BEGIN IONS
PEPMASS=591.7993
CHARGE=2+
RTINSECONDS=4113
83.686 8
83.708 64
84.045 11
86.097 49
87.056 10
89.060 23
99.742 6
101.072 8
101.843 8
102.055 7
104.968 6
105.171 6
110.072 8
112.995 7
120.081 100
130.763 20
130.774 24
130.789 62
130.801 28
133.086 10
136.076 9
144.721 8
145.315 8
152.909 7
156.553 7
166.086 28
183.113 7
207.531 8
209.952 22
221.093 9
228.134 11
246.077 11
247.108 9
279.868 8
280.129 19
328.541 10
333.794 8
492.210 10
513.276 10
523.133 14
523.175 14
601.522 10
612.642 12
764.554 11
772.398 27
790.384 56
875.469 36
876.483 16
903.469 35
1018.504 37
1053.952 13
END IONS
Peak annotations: 120.08 = immonium F; 790.38 = b6; 86.10 = immonium L/I; 875.47 = a7; 903.47 = b7; 166.09 = y1; 280.13 = y2; 84.05 = immonium E-H2O; 228.13 = b2; 87.06 = immonium N; 513.28 = b4; 136.08 = immonium Y; 101.07 = immonium Q; 102.06 = immonium E
Sequence: VQREYNLNF (0.99)
Modified residues: none
Monoisotopic mass: 1181.5829 Da
Mass error: +1.0 ppm
Bond coverage: 5 of 8
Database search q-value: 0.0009
Measured neutral mass: 1181.584 Da
Order taken from the database: V1-Q2, R3-E4, Y5-N6

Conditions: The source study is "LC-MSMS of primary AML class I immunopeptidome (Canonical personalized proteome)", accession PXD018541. Source organism: Homo sapiens. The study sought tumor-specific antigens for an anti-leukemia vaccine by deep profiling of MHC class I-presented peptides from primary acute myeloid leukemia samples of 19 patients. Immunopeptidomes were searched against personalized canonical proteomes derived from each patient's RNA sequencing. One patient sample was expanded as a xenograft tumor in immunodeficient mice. Recorded for this sample: material: leukemic blasts; clinical group: acute myeloid leukemia; extract: MHC class I peptides. These peptides were analyzed without prior protease digestion. Note that the instrument was Q Exactive HF.